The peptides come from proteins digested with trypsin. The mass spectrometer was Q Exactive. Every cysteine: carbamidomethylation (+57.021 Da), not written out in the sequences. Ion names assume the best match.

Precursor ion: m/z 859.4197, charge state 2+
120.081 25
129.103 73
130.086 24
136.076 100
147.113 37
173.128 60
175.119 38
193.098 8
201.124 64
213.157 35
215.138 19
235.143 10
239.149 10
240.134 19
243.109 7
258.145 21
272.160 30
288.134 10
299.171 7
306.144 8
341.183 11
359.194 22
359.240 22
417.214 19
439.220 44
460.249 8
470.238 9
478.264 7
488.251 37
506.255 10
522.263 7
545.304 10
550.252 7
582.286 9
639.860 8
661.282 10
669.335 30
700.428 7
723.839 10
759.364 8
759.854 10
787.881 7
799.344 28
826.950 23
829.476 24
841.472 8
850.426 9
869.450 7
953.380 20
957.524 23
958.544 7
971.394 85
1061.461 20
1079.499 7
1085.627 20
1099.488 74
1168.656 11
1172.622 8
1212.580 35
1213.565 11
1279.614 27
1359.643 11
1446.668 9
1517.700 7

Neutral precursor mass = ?
1716.825 Da, which is the difference m/z − 1.00728 multiplied by 2.

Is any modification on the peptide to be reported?
Modifications to report: none.

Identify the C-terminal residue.
It is lysine (K).

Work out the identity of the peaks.
147.11: y_1 +K, 439.22: y_3 +YE, 799.34: y_7, 971.39: y_9 +GD, 1099.49: y_10 +K, 550.25: y_10(2+), 1212.58: y_11 +I, 1359.64: y_12 +F, 1446.67: y_13 +S, 723.84: y_13(2+), 1517.70: y_14 +A, 759.36: y_14(2+), 201.12: b_2 +SL, 272.16: b_3 +A, 359.19: b_4 +S, 506.26: b_5 +F, 460.25: b_9(2+), 1279.61: b_13, 129.10: y_1-H2O, 130.09: y_1-NH3, 258.15: y_2-H2O, 953.38: y_9-H2O, 341.18: b_4-H2O, 488.25: b_5-H2O, 173.13: a_2, 478.26: a_5, 850.43: precursor-H2O(2+), 288.13: internal ASF-H2O, 306.14: internal ASF, 120.08: imm F, 136.08: imm Y

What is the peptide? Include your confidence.
SLASFIKGDTSGDYEK
Est. probability: 99%